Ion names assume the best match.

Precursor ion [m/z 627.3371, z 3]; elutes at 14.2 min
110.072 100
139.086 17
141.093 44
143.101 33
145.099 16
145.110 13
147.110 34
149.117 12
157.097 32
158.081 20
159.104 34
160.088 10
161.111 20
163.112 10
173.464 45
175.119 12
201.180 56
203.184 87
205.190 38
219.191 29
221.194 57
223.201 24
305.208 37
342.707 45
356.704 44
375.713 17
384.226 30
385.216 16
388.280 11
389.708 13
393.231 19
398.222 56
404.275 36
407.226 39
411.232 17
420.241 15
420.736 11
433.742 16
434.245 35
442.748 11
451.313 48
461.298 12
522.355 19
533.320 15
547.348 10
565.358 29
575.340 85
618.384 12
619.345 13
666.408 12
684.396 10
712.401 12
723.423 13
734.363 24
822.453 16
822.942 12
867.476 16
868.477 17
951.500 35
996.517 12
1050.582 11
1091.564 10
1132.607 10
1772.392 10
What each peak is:
H immonium 110.072
intact tag 305.208
b4 2+ 356.704
b5-H2O 2+ 398.222
b1 404.275
b5 2+ 407.226
b6-H2O 2+ 433.742
y6 2+ 434.245
b6 2+ 442.748
y1 451.313
b2 461.298
a3 547.348
y2 565.358
b3 575.340
y3 666.408
b4 712.401
y4 723.423
y6 867.476
y6 isotope 868.477
y7 996.517
Match: (itraq8)-VGNHTAEGSGTNK(itraq8) (99%)
PTMs: an iTRAQ 8-plex tag on the N-terminus and an iTRAQ 8-plex tag on K13
Monoisotopic mass: 1879.0009 Da
Precursor error: -6.1 ppm
Bonds covered: 11 of 12
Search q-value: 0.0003
Protein: Double-stranded RNA-binding protein Staufen homolog 1 (STAU1, A0A8D1FYP1)
Protein positions: 435-447
Observed mass: 1878.989 Da
Order not fixed by the main ion series: G8-S9

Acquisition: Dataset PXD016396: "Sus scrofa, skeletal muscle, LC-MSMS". Taxon: Sus scrofa domesticus. Sample details: run type: fraction series; strain: Duroc x Landrace x Large White crossbred; material: longissimus dorsi skeletal muscle; multiplexed diets: control (1.31% lysine), lysine deficiency (0.83% lysine), lysine rescue, pooled reference; fraction: 8. The sample was digested using trypsin. The spectra come from Orbitrap Fusion, and fragmentation was by HCD.